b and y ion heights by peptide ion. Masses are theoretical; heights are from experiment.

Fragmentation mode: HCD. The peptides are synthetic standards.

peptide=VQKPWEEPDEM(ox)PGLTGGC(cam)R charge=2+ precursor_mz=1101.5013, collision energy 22
(228.1343;70.0) = b2;(356.2292;27.0) = b3;
(449.1925;10.0) = y4;(550.2402;8.0) = y5;
(768.4039;17.0) = b6;(817.3985;38.0) = y8;
(897.4465;56.0) = b7;(923.8904;77.0) = y16 2+;
(964.4339;14.0) = y9;(987.9379;100.0) = y17 2+;
(1051.9672;9.0) = y18 2+;(1093.4764;51.0) = y10;
(1109.5262;26.0) = b9;(1238.5688;10.0) = b10;
(1305.5562;75.0) = y12;(1385.6042;23.0) = b11;
(1434.5988;24.0) = y13;(1563.6414;7.0) = y14;
(1749.7207;9.0) = y15;(1846.7734;70.0) = y16

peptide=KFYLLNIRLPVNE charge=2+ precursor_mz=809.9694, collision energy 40
(148.0604;11.5) = y1;(262.1034;53.8) = y2;
(276.1707;46.2) = b2;(361.1718;7.7) = y3;
(439.2340;34.6) = b3;(458.2245;57.7) = y4;
(524.8187;7.7) = b8 2+;(534.3140;7.7) = y9 2+;
(552.3181;26.9) = b4;(571.3086;15.4) = y5;
(581.3608;3.8) = b9 2+;(665.4021;11.5) = b5;
(727.4097;34.6) = y6;(840.4938;30.8) = y7;
(892.5291;7.7) = b7;(954.5367;76.9) = y8;
(1048.6302;11.5) = b8;(1067.6207;100.0) = y9;
(1180.7048;61.5) = y10;(1343.7682;30.8) = y11

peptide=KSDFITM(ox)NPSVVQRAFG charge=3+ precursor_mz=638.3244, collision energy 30
(223.1077;11.0) = y2;(294.1448;6.0) = y3;
(339.1901;3.0) = y6 2+;(420.2020;6.0) = b7 2+;
(450.2459;13.0) = y4;(477.2235;9.0) = b8 2+;
(478.2296;4.0) = b4;(480.7667;31.0) = y9 2+;
(569.2659;4.0) = b10 2+;(578.3045;48.0) = y5;
(591.3137;18.0) = b5;(611.3058;6.0) = y11 2+;
(677.3729;100.0) = y6;(692.3614;25.0) = b6;
(776.4413;66.0) = y7;(810.4141;3.0) = b14 2+;
(839.3968;16.0) = b7;(845.9327;4.0) = b15 2+;
(863.4734;38.0) = y8;(953.4397;30.0) = b8;
(960.5261;41.0) = y9;(1074.5691;11.0) = y10;
(1137.5245;4.0) = b10

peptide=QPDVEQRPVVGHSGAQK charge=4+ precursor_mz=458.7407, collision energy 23
(147.1128;2.4) = y1;(314.1641;2.4) = y6 2+;
(379.2159;7.3) = y11 3+;(403.2299;2.4) = y4;
(421.9021;34.2) = y12 3+;(464.9163;100.0) = y13 3+;
(490.2620;17.1) = y5;(497.9391;19.5) = y14 3+;
(536.2814;43.9) = y15 3+;(562.6166;2.4) = b16 3+;
(568.6323;4.9) = y16 3+;(684.3423;2.4) = y7;
(696.8707;4.9) = y13 2+

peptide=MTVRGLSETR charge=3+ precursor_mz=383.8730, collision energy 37
(175.1190;60.0) = y1;(233.0954;2.0) = b2;
(276.1666;100.0) = y2;(405.2092;7.0) = y3;
(409.7276;6.0) = y7 2+;(459.2618;21.0) = y8 2+;
(488.2650;16.0) = b4;(492.2412;20.0) = y4;
(509.7856;29.0) = y9 2+;(545.2864;2.0) = b5;
(605.3253;4.0) = y5;(662.3468;35.0) = y6;
(745.4025;4.0) = b7;(818.4479;2.0) = y7

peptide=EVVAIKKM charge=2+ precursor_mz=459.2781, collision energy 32
(150.0583;100.0) = y1;(229.1183;65.0) = b2;
(278.1533;78.0) = y2;(295.6884;13.0) = y5 2+;
(328.1867;10.0) = b3;(345.2226;34.0) = y6 2+;
(384.7525;6.0) = b7 2+;(394.7568;6.0) = y7 2+;
(399.2238;6.0) = b4;(406.2483;76.0) = y3;
(519.3323;38.0) = y4;(590.3694;96.0) = y5;
(689.4379;78.0) = y6

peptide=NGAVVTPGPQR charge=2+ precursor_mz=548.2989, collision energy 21
(172.0717;13.0) = b2;(243.1088;56.0) = b3;
(342.1772;61.0) = b4;(427.2481;3.0) = y8 2+;
(441.2456;18.0) = b5;(491.2774;2.0) = y10 2+;
(542.2933;17.0) = b6;(554.3045;60.0) = y5;
(655.3522;57.0) = y6;(754.4206;100.0) = y7;
(853.4890;49.0) = y8;(924.5261;4.0) = y9

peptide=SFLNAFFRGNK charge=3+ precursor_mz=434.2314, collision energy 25
(147.1128;2.0) = y1;(235.1077;21.0) = b2;
(261.1557;2.0) = y2;(348.1918;1.0) = b3;
(384.7112;4.0) = y6 2+;(420.2298;12.0) = y7 2+;
(474.2783;1.0) = y4;(477.2512;41.0) = y8 2+;
(533.7933;100.0) = y9 2+;(607.3275;6.0) = y10 2+;
(621.3467;6.0) = y5;(768.4152;8.0) = y6;
(839.4523;9.0) = y7;(953.4952;3.0) = y8

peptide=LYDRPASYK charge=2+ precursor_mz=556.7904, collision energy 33
(147.1128;95.9) = y1;(277.1547;12.4) = b2;
(310.1761;29.9) = y2;(361.2032;13.4) = y6 2+;
(397.2082;14.4) = y3;(402.2060;5.2) = b7 2+;
(418.7167;5.2) = y7 2+;(500.2484;27.8) = y8 2+;
(548.2827;43.3) = b4;(565.2980;21.7) = y5;
(716.3726;21.7) = b6;(721.3992;20.6) = y6;
(803.4046;100.0) = b7;(836.4261;79.4) = y7;
(966.4680;47.4) = b8;(999.4894;84.5) = y8

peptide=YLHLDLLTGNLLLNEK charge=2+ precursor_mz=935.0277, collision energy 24
(147.1128;3.0) = y1;(276.1554;6.0) = y2;
(277.1547;2.0) = b2;(390.1983;23.0) = y3;
(414.2136;43.0) = b3;(503.2824;19.0) = y4;
(527.2977;24.0) = b4;(616.3665;10.0) = y5;
(627.3481;3.0) = b11 2+;(642.3246;19.0) = b5;
(683.8901;2.0) = b12 2+;(729.4505;4.0) = y6;
(755.4086;31.0) = b6;(796.9540;100.0) = y14 2+;
(797.4536;70.0) = b14 2+;(843.4935;5.0) = y7;
(853.4960;6.0) = y15 2+;(861.9749;6.0) = b15 2+;
(868.4927;35.0) = b7;(900.5149;31.0) = y8;
(969.5404;20.0) = b8;(1001.5626;43.0) = y9;
(1026.5619;3.0) = b9;(1114.6466;30.0) = y10;
(1140.6047;4.0) = b10;(1227.7307;16.0) = y11;
(1253.6888;8.0) = b11;(1342.7577;31.0) = y12;
(1366.7729;12.0) = b12;(1455.8417;17.0) = y13;
(1479.8569;9.0) = b13;(1592.9006;2.0) = y14;
(1593.8999;2.0) = b14

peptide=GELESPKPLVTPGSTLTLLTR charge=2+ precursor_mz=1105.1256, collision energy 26
(175.1190;11.0) = y1;(276.1666;4.0) = y2;
(300.1554;6.0) = b3;(389.2507;8.0) = y3;
(429.1980;4.0) = b4;(502.3347;4.0) = y4;
(516.2300;7.0) = b5;(613.2828;5.0) = b6;
(734.9403;14.0) = y14 2+;(741.3777;17.0) = b7;
(798.9878;7.0) = y15 2+;(847.5142;52.0) = y16 2+;
(891.0302;44.0) = y17 2+;(951.5146;10.0) = b9;
(1012.0935;24.0) = y19 2+;(1050.5830;22.0) = b10;
(1058.6205;61.0) = y10;(1151.6306;23.0) = b11;
(1159.6681;53.0) = y11;(1258.7366;17.0) = y12;
(1371.8206;5.0) = y13;(1468.8734;100.0) = y14;
(1694.0211;15.0) = y16

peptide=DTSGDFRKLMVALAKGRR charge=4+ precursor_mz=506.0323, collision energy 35
(175.1190;13.0) = y1;(217.0819;9.0) = b2;
(294.1904;2.0) = y5 2+;(350.7325;2.0) = y6 2+;
(386.2510;5.0) = y7 2+;(388.2415;3.0) = y3;
(435.7852;5.0) = y8 2+;(466.9661;1.0) = y12 3+;
(501.3055;8.0) = y9 2+;(515.9890;41.0) = y13 3+;
(554.3312;4.0) = y14 3+;(557.8475;3.0) = y10 2+;
(573.3384;25.0) = y15 3+;(587.3736;3.0) = y5;
(602.3491;100.0) = y16 3+;(621.8950;2.0) = y11 2+;
(636.0316;5.0) = y17 3+